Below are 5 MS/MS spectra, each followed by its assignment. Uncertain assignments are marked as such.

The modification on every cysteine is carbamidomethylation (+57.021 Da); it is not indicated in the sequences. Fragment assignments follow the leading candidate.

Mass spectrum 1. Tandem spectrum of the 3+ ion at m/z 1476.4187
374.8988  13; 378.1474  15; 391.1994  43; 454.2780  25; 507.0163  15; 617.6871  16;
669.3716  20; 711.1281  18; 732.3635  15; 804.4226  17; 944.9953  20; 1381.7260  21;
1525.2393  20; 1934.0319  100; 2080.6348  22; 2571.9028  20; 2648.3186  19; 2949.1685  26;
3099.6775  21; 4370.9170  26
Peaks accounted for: {"y(4)+": 454.2780, "y(6)+": 669.3716, "y(13)+": 1381.7260, "y(18)+": 1934.0319, "b(3)+": 391.1994}
Assignment: NLYFVCLTHFSETVDGYVAFKPINLDNTVGEVLSQHGLK as its M+2 isotope
Reliability: 60%
Also possible: none of these [40%]

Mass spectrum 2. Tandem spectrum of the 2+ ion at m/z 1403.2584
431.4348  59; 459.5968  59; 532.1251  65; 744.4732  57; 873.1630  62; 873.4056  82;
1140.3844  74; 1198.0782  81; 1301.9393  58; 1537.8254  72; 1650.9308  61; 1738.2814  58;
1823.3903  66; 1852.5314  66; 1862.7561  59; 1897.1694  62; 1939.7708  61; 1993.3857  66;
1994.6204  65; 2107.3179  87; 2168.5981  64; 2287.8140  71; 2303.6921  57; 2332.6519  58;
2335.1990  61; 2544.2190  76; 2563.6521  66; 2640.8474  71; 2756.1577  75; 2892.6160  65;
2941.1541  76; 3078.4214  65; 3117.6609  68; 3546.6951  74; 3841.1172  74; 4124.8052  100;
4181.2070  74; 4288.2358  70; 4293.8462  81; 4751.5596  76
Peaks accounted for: {"y(7)+": 744.4732, "b(15)+": 1537.8254}
Assignment: IQALAGWIAEQIGADVNHATRAGLLSK as its M+2 isotope
Reliability: 40%
Also possible: IQALAGWIAEQIGADVN(+0.98)HATRAGLLSK as its M+1 isotope [10%]; none of these [50%]

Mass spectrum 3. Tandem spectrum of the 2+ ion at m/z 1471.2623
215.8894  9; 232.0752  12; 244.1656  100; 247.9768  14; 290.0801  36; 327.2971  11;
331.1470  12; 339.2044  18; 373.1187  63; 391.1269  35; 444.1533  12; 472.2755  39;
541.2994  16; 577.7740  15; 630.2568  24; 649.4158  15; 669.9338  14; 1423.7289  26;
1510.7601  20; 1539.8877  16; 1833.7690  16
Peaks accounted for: {"y(2)+": 244.1656, "y(4)+": 472.2755, "y(13)+": 1423.7289, "y(14)+": 1510.7601, "b(6)-H2O+": 630.2568, "internal AC": 232.0752, "internal CE": 290.0801, "internal CET-H2O": 373.1187, "internal CET": 391.1269}
Assignment: VACETSVTTGLVLVSGEITTSTYVDIPK as its M+1 isotope
Reliability: 60%
Also possible: none of these [40%]

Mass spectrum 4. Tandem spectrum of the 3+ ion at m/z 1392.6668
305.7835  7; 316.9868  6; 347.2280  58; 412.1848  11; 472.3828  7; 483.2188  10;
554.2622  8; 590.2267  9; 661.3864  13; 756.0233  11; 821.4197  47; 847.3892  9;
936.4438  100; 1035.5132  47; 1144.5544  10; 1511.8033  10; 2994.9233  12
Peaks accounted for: {"y(3)+": 347.2280, "y(7)+": 661.3864, "y(8)+": 821.4197, "y(9)+": 936.4438, "y(10)+": 1035.5132, "internal PAANE": 483.2188}
Assignment: VTVIGCYGGFPAANEATSGYLFQSGDYSLLVDCGSAVLSK as its M+2 isotope
Reliability: 55%
Also possible: none of these [45%]

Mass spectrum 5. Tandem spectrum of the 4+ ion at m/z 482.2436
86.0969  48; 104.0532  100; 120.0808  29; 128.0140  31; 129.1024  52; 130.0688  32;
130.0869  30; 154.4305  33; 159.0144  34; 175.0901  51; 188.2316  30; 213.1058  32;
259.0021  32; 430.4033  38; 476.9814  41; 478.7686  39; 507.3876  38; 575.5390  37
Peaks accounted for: no assignments
Assignment: not identified

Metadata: Cleavage enzyme: trypsin.